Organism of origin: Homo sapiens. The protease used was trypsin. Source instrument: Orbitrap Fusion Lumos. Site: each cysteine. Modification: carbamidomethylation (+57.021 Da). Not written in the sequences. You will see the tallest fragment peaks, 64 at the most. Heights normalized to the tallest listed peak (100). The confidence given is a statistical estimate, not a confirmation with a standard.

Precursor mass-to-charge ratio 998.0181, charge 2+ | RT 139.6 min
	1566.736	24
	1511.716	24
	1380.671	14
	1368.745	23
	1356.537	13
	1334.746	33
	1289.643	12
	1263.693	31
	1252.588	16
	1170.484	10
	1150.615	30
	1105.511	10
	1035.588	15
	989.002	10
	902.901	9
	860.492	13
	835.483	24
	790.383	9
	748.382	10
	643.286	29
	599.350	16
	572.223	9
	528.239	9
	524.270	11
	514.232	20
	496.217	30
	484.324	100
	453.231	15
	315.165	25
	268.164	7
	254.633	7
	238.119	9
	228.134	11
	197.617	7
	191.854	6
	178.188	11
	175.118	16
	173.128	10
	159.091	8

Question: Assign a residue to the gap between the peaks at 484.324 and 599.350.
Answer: Spacing 115.026 -> aspartate (D), residue mass 115.027.

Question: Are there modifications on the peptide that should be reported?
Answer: The answer is yes: cyclisation to pyroglutamate on the N-terminus.

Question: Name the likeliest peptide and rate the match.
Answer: [Gln->pyro-Glu]-QFGPTFALDTVHVDPVIR 0.99

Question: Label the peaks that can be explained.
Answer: 175.118: y(1) | 484.324: y(4) | 496.217: b(5)-H2O | 514.232: b(5) | 599.350: y(5) | 643.286: b(6)-H2O | 835.483: y(7) | 989.002: precursor-H2O²⁺ | 1035.588: y(9) | 1150.615: y(10) | 1263.693: y(11) | 1334.746: y(12) | 1511.716: b(14)